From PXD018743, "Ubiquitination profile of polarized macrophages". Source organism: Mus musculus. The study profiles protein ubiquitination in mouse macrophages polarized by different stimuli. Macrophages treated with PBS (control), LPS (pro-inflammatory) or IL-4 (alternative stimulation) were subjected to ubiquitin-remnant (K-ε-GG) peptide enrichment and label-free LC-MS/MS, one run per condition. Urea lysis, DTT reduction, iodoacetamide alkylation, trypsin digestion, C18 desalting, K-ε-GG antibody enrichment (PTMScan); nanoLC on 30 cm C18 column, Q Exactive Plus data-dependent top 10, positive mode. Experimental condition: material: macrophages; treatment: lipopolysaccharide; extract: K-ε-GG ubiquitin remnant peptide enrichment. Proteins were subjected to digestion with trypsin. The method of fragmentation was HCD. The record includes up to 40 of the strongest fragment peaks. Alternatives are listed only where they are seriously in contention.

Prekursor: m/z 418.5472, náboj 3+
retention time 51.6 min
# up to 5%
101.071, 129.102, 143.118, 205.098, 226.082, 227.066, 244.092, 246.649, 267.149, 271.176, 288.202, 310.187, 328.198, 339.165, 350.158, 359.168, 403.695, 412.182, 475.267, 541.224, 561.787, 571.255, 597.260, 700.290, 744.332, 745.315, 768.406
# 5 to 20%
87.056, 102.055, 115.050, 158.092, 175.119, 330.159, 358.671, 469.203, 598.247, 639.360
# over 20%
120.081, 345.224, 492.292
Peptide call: QDK(gg)EFFGLR (confidence 99%)
PTMs: a diglycine remnant of ubiquitin on K3; Chemical formula: C56H84N16O17; Monoisotopic mass: 1252.6200 Da; Cleavages seen: 7 of 8; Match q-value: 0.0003; Neutral mass: 1252.620 Da
Annotation:
  120.081 Imm-F
  345.224 y3
  492.292 y4
  175.119 y1
  639.360 y5
  102.055 Imm-E
  598.247 b4-NH3
  469.203 b3-NH3
  158.092 y1-NH3
  246.649 y4 2+
  288.202 y2
  101.071 a1
  768.406 y6
  597.260 b4-H2O
  227.066 b2-NH3
  744.332 b5-H2O
  475.267 y4-NH3
  271.176 y2-NH3
  244.092 b2
  226.082 b2-H2O
  328.198 y3-NH3
  205.098 internal FG
  745.315 b5-NH3